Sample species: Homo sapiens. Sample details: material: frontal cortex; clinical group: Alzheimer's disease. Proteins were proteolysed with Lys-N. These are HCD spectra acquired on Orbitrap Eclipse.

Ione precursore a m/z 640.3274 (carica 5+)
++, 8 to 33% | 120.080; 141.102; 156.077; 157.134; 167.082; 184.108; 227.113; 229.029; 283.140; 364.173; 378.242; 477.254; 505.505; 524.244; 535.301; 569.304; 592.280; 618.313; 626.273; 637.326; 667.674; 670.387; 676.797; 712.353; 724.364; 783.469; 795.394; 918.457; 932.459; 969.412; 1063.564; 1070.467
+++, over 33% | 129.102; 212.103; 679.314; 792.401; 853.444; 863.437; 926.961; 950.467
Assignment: KK[Carbamidomethyl]VADALTNAVAHVDDM[Oxidation]PNALSALSDLHAH, 25% / KKVAD[Carbamidomethyl]ALTNAVAHVDDM[Oxidation]PNALSALSDLHAH, 25% / [Carbamidomethyl]-KKVADALTNAVAHVDDM[Oxidation]PNALSALSDLHAH, 15%
Same sequence; the site is what is uncertain.
Marked peaks under the best match:
m/z 156.077: y1
m/z 184.108: int PN-28
m/z 212.103: int PN
m/z 227.113: y2
m/z 283.140: int PNA
m/z 364.173: y3
m/z 477.254: y4
m/z 535.301: b10^2+
m/z 569.304: b16^3+
m/z 592.280: y5
m/z 618.313: b17^3+
m/z 670.387: b6
m/z 679.314: y6
m/z 712.353: b20^3+
m/z 783.469: b7
m/z 792.401: y7
m/z 853.444: b16^2+
m/z 863.437: y8
m/z 918.457: b17-17^2+
m/z 926.961: b17^2+
m/z 932.459: y9-18
m/z 950.467: y9
m/z 1063.564: y10